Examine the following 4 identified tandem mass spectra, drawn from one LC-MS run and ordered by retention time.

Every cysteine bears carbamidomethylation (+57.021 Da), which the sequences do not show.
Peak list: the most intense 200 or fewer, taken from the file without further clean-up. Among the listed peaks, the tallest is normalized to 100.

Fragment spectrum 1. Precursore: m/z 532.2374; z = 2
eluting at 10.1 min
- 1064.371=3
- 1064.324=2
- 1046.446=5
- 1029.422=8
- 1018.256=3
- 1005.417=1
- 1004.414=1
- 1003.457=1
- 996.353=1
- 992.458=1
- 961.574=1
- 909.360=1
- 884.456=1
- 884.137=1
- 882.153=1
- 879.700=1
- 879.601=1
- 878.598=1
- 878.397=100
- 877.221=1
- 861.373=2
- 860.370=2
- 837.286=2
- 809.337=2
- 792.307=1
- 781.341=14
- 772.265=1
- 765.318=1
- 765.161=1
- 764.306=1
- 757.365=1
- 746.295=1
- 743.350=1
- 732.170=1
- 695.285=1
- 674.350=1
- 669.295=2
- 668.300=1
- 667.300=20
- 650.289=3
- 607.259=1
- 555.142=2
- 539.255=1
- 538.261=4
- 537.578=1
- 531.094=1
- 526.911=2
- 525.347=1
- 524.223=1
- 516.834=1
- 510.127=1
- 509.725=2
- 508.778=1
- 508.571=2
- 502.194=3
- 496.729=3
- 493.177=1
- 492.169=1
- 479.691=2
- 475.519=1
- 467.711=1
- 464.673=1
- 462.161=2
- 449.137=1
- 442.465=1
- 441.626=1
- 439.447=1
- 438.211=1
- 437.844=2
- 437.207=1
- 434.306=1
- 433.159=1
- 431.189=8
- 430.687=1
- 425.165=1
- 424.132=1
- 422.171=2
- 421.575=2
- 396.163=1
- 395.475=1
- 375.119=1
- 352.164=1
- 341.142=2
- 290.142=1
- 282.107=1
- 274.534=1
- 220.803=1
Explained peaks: y2 (290.142); internal PNE (341.142); y7-NH3(2+) (431.189); y3 (437.207); y3+i (438.211); y8(2+) (496.729); y4 (538.261); y5-NH3 (650.289); y5 (667.300); y5+i (668.300); y6-NH3 (764.306); y6 (781.341); y7-H2O (860.370); y7-H2O+i (861.373); y7 (878.397); y8 (992.458)
Candidate peptides:
1. ANPNETFDR	99%
Chemical formula: C44H66N14O17
Cleavages seen: 7 of 8
Species: Periconia digitata
Stretches of unproven order: D8-R9

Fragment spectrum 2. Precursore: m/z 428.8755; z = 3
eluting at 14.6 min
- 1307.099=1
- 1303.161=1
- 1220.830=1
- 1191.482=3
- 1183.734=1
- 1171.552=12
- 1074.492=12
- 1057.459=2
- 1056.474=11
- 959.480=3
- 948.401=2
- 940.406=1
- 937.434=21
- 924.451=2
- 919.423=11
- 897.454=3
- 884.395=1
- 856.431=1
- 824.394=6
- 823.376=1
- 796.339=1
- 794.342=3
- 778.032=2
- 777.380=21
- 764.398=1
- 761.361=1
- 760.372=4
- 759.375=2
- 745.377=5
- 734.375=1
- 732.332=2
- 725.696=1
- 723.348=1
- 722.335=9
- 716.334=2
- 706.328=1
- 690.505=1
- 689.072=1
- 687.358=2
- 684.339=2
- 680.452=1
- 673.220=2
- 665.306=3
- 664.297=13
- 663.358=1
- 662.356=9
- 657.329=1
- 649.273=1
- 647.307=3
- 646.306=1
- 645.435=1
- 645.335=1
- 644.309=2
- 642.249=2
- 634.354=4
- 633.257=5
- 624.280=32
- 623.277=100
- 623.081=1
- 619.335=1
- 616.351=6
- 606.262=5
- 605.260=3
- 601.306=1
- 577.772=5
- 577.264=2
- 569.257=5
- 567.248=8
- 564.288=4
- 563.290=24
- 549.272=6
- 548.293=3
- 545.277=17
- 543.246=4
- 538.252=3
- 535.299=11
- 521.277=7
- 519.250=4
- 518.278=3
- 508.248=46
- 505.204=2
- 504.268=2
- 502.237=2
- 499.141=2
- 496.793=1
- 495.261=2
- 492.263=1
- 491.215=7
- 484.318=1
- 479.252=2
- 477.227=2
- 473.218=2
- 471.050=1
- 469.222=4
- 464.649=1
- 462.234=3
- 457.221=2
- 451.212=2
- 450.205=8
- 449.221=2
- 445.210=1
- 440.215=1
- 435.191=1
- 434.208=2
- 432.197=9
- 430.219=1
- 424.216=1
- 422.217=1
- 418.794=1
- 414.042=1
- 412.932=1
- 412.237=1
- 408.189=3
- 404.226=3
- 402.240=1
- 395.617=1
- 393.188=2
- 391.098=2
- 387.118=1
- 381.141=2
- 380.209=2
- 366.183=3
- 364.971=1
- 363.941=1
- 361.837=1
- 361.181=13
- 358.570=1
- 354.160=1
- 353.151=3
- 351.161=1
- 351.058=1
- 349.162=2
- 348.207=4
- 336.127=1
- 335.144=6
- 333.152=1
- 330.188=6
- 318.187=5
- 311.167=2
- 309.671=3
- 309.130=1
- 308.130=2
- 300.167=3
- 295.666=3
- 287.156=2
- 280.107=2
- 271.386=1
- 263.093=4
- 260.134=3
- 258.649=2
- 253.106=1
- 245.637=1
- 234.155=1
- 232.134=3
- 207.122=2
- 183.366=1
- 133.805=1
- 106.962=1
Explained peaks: b3-H2O (330.188); b3 (348.207); internal PHN (349.162); y3 (361.181); b4-NH3 (445.210); internal PHNT (450.205); internal PHNT+i (451.212); y8(2+) (469.222); y4-NH3 (491.215); y4 (508.248); a5 (535.299); b5-H2O (545.277); internal PHNTV (549.272); b5 (563.290); b5+i (564.288); y10-H2O(2+) (577.264); y10-NH3(2+) (577.772); y5-H2O (605.260); y5-NH3 (606.262); y5 (623.277); y5+i (624.280); b6-NH3 (645.335); b6 (662.356); b6+i (663.358); internal PHNTVD (664.297); internal PHNTVD+i (665.306); y6 (722.335); b7-H2O (759.375); b7-NH3 (760.372); b7 (777.380); y7 (823.376); y8-H2O (919.423); b8 (924.451); y8 (937.434); y9-H2O (1056.474); y9-NH3 (1057.459); y9 (1074.492); y10 (1171.552)
Candidate peptides:
1. LPHNTVDFEGR	99%
Chemical formula: C56H85N17O18
Cleavages seen: 8 of 10
Species: Periconia digitata
Stretches of unproven order: E9-R11

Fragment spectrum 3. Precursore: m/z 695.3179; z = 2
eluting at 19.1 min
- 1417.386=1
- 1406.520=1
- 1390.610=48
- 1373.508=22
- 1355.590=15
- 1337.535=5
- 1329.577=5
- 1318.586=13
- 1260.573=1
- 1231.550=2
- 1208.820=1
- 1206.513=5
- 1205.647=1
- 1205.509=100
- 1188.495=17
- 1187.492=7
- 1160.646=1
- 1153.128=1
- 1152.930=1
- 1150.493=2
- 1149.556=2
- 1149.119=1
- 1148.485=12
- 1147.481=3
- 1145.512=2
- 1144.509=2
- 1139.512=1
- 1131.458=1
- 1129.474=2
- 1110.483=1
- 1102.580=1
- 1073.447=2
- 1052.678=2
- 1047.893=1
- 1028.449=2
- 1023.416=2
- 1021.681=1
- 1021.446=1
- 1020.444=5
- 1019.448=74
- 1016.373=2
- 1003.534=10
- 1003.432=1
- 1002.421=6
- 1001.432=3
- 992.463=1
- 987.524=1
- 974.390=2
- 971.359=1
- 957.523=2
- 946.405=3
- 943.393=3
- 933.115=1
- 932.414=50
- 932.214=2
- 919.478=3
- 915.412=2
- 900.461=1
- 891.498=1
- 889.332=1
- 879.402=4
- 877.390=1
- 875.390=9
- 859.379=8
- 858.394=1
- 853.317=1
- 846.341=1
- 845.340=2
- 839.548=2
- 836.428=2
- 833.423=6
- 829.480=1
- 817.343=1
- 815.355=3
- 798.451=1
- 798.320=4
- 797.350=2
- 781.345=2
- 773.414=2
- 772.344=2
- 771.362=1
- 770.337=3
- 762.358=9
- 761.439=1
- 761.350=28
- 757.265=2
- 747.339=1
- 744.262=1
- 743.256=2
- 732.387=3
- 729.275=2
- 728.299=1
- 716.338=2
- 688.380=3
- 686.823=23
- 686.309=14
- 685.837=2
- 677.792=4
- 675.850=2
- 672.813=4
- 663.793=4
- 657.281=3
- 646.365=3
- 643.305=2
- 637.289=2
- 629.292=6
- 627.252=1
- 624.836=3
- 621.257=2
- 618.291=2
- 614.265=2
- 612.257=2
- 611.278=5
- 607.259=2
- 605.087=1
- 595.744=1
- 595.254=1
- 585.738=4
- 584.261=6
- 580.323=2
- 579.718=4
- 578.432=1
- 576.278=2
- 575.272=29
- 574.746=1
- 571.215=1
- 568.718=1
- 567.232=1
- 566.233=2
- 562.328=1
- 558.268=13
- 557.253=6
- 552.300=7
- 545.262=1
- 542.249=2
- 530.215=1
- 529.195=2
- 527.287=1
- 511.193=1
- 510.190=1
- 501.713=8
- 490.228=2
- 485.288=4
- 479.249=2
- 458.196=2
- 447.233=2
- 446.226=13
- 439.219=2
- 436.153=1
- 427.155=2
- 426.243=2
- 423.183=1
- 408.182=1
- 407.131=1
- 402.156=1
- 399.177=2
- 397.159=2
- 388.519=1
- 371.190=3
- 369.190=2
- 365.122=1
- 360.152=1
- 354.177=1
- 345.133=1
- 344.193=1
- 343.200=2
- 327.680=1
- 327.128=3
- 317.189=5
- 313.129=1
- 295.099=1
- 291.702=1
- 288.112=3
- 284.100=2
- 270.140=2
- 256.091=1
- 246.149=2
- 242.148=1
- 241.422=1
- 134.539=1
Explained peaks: b3 (242.148); y2 (246.149); y3 (317.189); b4 (371.190); y4 (446.226); y4+i (447.233); y8-NH3(2+) (458.196); y9-NH3(2+) (501.713); y5-H2O (557.253); y10-NH3(2+) (566.233); y10(2+) (574.746); y5 (575.272); y5+i (576.278); b7-H2O (611.278); b7-NH3 (612.257); b7 (629.292); precursor-H2O(2+) (686.309); y6 (761.350); y6+i (762.358); b8-H2O (797.350); b8-NH3 (798.320); b8 (815.355); y7 (875.390); y8 (932.414); y9-H2O (1001.432); y9-NH3 (1002.421); y9-NH3+i (1003.432); y9 (1019.448); y9+i (1020.444); y9+2i (1021.446); b10 (1073.447); y10-NH3 (1131.458); y10 (1148.485); y11-H2O (1187.492); y11-NH3 (1188.495); y11 (1205.509); y11+i (1206.513); y12 (1318.586)
Candidate peptides:
1. ALGESGNWEEAAR	99%
Chemical formula: C58H88N18O22
Cleavages seen: 11 of 12
Species: Periconia digitata
Stretches of unproven order: A12-R13

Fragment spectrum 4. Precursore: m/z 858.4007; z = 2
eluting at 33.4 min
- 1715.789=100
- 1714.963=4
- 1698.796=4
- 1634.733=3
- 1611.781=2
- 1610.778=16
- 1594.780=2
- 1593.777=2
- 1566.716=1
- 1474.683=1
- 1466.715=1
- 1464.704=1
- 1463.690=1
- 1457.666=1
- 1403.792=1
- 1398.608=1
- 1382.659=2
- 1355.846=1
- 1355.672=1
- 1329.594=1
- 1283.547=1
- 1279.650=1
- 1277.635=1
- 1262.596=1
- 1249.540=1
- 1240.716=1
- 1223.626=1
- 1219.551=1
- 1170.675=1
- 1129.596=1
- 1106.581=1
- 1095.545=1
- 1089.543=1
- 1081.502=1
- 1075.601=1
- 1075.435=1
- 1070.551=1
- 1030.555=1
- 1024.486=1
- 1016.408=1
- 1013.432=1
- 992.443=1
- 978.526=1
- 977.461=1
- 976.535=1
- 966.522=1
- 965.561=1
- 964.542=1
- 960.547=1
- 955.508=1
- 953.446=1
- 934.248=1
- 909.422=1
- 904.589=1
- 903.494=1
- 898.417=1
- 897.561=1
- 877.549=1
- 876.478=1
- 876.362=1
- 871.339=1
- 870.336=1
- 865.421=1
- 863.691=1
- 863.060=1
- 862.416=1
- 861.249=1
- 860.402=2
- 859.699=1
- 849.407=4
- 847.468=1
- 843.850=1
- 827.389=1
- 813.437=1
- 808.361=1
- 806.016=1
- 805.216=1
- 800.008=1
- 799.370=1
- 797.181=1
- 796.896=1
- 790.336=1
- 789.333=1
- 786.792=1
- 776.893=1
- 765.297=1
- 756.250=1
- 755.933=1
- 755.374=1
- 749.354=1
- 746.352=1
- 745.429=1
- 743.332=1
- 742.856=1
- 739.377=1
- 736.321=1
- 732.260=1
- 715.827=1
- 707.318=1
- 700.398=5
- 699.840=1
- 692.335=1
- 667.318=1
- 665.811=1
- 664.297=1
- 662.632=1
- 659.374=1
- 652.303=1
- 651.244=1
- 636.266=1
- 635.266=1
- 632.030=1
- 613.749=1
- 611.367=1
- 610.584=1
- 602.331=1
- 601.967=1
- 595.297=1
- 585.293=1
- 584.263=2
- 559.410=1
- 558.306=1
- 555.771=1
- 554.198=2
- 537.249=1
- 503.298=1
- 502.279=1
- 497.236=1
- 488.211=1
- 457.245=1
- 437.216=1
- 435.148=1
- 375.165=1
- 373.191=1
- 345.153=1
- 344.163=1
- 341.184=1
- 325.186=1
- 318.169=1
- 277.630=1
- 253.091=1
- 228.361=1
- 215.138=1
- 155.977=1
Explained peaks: b2 (253.091); b4 (554.198); b11(2+) (664.297); y7 (700.398); b6 (756.250); y8 (847.468); y9 (960.547); b8 (1016.408); y12 (1277.635); precursor (1715.789)
Candidate peptides:
1. DHWDSDIFPTLAGNK	90%
Chemical formula: C77H110N20O25
Cleavages seen: 7 of 14
Species: Periconia digitata
Stretches of unproven order: D1-H2, S5-D6, P9-L11, A12-K15

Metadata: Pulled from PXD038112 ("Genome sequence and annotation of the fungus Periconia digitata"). The sample material stems from Periconia digitata. Protein cleavage by trypsin. MS instrument: timsTOF Pro.